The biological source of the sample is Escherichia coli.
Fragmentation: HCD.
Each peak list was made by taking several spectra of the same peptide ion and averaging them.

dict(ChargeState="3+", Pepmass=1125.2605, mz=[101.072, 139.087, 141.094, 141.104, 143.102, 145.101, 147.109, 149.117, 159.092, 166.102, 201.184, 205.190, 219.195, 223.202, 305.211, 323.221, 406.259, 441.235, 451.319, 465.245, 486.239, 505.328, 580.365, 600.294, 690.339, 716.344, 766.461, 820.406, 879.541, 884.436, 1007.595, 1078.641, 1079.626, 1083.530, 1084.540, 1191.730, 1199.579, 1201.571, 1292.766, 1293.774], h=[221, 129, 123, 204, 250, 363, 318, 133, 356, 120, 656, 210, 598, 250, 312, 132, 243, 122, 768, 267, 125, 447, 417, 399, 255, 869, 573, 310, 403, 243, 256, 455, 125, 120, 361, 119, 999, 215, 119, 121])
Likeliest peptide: (itraq8)-C(cam)HNPTGIDPTLEQWQTLAQLSVEK(itraq8) (prob. 0.99)
PTMs: an iTRAQ 8-plex tag on the N-terminus, carbamidomethylation on C1 and an iTRAQ 8-plex tag on K24
Formula: C134[13C]14H237N39[15N]2O46S
Calculated monoisotopic mass: 3372.7597 Da
Share of listed intensity explained: 64%
Protein match: Aspartate aminotransferase (aspC, P00509)
Order not shown by the fragments: H2-N3, P4-G6, P9-E12, W14-Q15, S21-V22
Assigned peaks: 451.32 [y1] | 580.37 [y2] | 766.46 [y4] | 879.54 [y5] | 1007.60 [y6] | 1078.64 [y7] | 1191.73 [y8] | 1292.77 [y9] | 465.25 [b1] | 716.34 [b3] | 486.24 [b6++] | 1084.54 [b7] | 1199.58 [b8] | 600.29 [b8++] | 820.41 [b12++] | 884.44 [b13++] | 690.34 [b10-H2O++] | 1083.53 [b16-NH3++] | 441.24 [int PTLE] | 101.07 [imm Q] | 159.09 [imm W] | 305.21 [cleaved tag] | 1293.77 [y9 M+1]